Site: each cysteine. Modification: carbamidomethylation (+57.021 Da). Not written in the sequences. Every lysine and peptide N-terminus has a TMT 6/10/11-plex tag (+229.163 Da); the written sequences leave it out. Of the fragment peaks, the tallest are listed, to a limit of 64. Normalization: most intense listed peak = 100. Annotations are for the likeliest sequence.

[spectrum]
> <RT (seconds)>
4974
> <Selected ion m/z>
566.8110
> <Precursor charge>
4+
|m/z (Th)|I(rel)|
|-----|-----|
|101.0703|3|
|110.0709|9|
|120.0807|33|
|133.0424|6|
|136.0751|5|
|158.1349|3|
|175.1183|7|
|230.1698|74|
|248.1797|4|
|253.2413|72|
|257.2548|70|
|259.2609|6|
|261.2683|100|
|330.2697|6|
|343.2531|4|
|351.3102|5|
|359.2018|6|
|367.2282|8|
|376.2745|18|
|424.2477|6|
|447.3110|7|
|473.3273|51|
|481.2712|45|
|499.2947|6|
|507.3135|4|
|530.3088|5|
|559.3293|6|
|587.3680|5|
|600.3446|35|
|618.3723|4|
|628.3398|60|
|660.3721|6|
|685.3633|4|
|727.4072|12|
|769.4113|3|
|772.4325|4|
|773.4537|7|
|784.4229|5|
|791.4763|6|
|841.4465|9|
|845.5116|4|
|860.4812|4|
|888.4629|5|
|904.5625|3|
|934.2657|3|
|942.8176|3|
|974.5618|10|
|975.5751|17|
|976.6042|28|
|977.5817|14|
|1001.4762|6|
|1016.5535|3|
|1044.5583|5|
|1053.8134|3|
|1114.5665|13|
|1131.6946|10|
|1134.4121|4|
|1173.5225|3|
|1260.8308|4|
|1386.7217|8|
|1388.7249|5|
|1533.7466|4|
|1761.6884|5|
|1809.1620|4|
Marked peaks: 376.2745 (y1+); 473.3273 (y2+); 587.3680 (y3+); 769.4113 (y9++); 367.2282 (b1+); 424.2477 (b2+); 481.2712 (b3+); 628.3398 (b4+); 727.4072 (b5+); 841.4465 (b6+); 1001.4762 (b7+); 1173.5225 (b9+); 600.3446 (a4+); 530.3088 (GDK internal); 110.0709 (imm(H)); 120.0807 (imm(F)); 133.0424 (imm(C(cam))); 230.1698 (intact tag)
Potential peptides:
  HGGFVNCGDKFNPK | very high, 99%
PTMs: only the fixed ones | Elemental formula: C93[13C]12H161N24[15N]3O26S | Error: +0.4 ppm | Cleavages seen: 11 of 13

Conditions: Sample origin: Mytilus galloprovincialis. Sample details: run type: fraction series; material: gills; mixed conditions: control, solvent control (acetone) and TDCPP 10 µg/L at 7 and 28 days; extract: high pH reversed-phase peptide fraction; fraction: fraction 7. Proteolysis: trypsin. Instrument of acquisition: LTQ Orbitrap Elite.